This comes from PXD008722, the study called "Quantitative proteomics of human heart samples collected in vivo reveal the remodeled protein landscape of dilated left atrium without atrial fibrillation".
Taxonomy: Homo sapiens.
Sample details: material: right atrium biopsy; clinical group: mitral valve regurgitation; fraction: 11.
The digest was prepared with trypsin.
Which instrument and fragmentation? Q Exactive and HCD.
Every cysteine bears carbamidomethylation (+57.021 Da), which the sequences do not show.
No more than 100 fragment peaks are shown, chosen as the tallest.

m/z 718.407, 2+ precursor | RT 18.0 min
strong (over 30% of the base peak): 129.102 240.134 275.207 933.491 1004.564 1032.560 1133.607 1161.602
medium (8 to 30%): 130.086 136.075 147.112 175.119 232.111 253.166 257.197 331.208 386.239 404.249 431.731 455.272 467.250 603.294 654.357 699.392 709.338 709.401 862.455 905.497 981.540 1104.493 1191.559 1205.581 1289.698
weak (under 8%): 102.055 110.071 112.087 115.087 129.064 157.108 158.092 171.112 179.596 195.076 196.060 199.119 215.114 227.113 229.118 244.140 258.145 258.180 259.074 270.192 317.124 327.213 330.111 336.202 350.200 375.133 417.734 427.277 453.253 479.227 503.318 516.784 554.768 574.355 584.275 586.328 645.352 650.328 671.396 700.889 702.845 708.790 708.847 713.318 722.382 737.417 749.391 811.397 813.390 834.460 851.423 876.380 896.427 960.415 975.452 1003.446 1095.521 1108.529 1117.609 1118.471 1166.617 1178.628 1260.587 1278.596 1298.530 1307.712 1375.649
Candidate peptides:
#1 LRGQPFYAVEKK (0.99)
PTMs: none
Monoisotopic mass: 1434.7983 Da
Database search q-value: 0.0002
Source protein: Lipoma-preferred partner (LPP, Q93052)
Measured neutral mass: 1434.799 Da
Stretches of unproven order: L1-R2, P5-F6
Fragment matches: immonium E = 102.055, immonium R-NH3 = 112.087, y1-H2O = 129.102, y1-NH3 = 130.086, immonium Y = 136.075, y1 = 147.112, internal AV = 171.112, internal VE = 229.118, internal EK-H2O = 240.134, b2-NH3 = 253.166, y2-H2O = 257.197, internal EK = 258.145, y2-NH3 = 258.180, b2 = 270.192, y2 = 275.207, b3 = 327.213, b6^2 = 350.200, y3-H2O = 386.239, y3 = 404.249, a4 = 427.277, b7^2 = 431.731, b4 = 455.272, b8^2 = 467.250, internal PFYA = 479.227, y4 = 503.318, b9^2 = 516.784, y5 = 574.355, b11^2 = 645.352, a6 = 671.396, b6 = 699.392, precursor-H2O^2 = 709.401, y6 = 737.417, a7 = 834.460, b7 = 862.455, a8 = 905.497, b8 = 933.491, y8 = 981.540, a9 = 1004.564, b9 = 1032.560, a10 = 1133.607, b10 = 1161.602, y10 = 1166.617, b11 = 1289.698
Another precursor seems to contribute: CVDVDECAPPAEPCGKGHR (3+, m/z 718.64): y1 = 175.119, b3 = 375.133, y7 = 811.397, y10 = 1108.529, y11 = 1205.581